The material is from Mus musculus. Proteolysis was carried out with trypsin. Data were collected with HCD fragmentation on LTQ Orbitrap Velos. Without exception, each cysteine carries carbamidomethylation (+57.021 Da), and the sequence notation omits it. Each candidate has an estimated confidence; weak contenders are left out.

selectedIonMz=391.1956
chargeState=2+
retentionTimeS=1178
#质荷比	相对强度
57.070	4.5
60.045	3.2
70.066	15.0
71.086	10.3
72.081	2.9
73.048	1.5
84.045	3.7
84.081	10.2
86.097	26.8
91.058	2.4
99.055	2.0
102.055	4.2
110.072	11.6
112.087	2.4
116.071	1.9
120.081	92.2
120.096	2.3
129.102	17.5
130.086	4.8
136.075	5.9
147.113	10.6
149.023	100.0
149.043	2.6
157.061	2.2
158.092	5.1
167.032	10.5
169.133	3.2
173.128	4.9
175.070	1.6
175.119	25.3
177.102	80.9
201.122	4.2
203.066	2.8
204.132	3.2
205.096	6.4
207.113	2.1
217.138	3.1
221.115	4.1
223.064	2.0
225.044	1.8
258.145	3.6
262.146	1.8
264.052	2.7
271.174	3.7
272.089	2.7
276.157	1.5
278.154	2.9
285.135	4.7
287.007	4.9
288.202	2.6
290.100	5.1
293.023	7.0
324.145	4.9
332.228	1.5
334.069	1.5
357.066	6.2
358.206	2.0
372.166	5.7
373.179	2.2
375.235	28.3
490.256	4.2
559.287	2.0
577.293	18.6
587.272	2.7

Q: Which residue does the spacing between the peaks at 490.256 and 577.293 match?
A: Here the gap is 87.037, a match for serine (S) with its residue mass of 87.032.

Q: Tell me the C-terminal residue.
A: Arginine, symbol R.

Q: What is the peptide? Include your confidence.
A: GFSDSIR
Probability correct: 98%

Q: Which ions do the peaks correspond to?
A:
m/z 60.045: S immonium
m/z 86.097: L/I immonium
m/z 112.087: R-17 immonium
m/z 120.081: F immonium
m/z 158.092: y(1)-17
m/z 173.128: internal SI-28
m/z 175.070: internal SD-28
m/z 175.119: y(1)
m/z 177.102: a(2)
m/z 201.122: internal SI
m/z 203.066: internal SD
m/z 205.096: b(2)
m/z 271.174: y(2)-17
m/z 288.202: y(2)
m/z 358.206: y(3)-17
m/z 375.235: y(3)
m/z 490.256: y(4)
m/z 559.287: y(5)-18
m/z 577.293: y(5)